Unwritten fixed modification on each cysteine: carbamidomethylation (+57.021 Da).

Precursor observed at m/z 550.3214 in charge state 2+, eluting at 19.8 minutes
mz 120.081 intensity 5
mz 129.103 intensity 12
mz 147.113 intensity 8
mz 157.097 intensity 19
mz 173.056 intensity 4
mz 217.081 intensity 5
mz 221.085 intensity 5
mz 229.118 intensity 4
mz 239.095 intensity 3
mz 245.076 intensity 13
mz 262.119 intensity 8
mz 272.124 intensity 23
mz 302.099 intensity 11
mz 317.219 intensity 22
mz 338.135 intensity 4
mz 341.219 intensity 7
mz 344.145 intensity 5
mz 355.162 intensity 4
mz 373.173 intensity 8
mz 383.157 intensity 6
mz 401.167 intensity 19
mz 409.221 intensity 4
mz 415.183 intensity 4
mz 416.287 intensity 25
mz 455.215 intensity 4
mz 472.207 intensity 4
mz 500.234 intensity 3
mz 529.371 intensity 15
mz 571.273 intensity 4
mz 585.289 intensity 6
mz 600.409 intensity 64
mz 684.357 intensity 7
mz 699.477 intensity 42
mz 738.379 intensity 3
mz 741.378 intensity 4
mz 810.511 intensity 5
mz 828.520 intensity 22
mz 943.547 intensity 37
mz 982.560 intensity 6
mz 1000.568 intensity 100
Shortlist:
- VGDEVAIVGIK [99%]
Theoretical neutral mass: 1098.6285 Da
Mass error: -0.2 ppm
Explained intensity: 90%
Bond coverage: 9 of 10
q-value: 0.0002
Measured neutral mass: 1098.628 Da
Stretches of unproven order: G9-I10
Explained peaks:
129.103: a2
147.113: y1
157.097: b2
173.056: int(GD)
217.081: int(DE-CO)
229.118: int(EV)
245.076: int(DE)
272.124: b3
302.099: int(GDE)
317.219: y3
341.219: int(AIVG)
344.145: int(DEV)
373.173: a4
383.157: b4-H2O
401.167: b4
415.183: int(DEVA)
416.287: y4
500.234: b5
529.371: y5
571.273: b6
600.409: y6
684.357: b7
699.477: y7
810.511: y8-H2O
828.520: y8
943.547: y9
982.560: y10-H2O
1000.568: y10

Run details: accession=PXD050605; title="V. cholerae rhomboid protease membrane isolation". Sample organism: Vibrio cholerae O1 biovar El Tor str. N16961. Experimental condition: strain: N16961; material: membrane fraction; fraction: gel band 10. Protease for the digest: trypsin. Run on Orbitrap Fusion Lumos.